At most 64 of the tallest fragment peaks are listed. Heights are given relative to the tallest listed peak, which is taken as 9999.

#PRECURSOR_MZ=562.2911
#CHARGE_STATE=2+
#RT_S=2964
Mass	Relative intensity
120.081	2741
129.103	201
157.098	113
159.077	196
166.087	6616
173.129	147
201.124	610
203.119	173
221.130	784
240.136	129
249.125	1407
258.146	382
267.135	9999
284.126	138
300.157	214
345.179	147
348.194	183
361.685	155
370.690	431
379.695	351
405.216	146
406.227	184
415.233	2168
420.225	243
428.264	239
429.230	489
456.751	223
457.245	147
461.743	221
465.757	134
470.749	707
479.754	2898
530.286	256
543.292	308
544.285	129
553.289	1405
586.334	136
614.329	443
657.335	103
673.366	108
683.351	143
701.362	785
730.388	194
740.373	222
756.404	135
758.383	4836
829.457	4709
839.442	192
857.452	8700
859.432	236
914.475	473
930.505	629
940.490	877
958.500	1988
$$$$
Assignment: TGLRDASGVTF 99%
Modified residues: none
Chemical formula: C48H78N14O17
Calculated monoisotopic mass: 1122.5669 Da
Matched intensity: 90%
Backbone bonds with an ion: 8 of 10
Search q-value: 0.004
What each peak is: 267.135: y2, 857.452: b9, 166.087: y1, 758.383: b8, 829.457: a9, 479.754: b10++, 120.081: imm(F), 958.500: b10, 249.125: y2-H2O, 553.289: p-H2O++, 940.490: b10-H2O, 701.362: b7, 470.749: b10-H2O++, 930.505: a10, 201.124: internal-VT, 429.230: b9++, 614.329: b6, 370.690: b8-H2O++, 258.146: internal-GVT, 379.695: b8++, 543.292: b5, 420.225: b9-H2O++, 428.264: b4, 740.373: b8-H2O, 129.103: internal-GV-CO, 159.077: b2, 730.388: a8, 839.442: b9-H2O, 348.194: y3-H2O, 345.179: internal-SGVT, 173.129: internal-VT-CO, 405.216: y4-H2O, 683.351: b7-H2O, 586.334: a6, 240.136: internal-GVT-H2O, 157.098: internal-GV, 673.366: a7

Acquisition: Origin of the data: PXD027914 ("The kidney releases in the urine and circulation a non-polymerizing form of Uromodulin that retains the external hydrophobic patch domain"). Source species: Homo sapiens. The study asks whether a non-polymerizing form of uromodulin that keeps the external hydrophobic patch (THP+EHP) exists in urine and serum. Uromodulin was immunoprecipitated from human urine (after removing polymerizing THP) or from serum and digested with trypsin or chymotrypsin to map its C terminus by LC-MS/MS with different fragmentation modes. Recorded for this sample: method: Orbitrap Fusion Lumos, chymotrypsin digest, EThcD. The protease used was chymotrypsin. Fragmentation = HCD.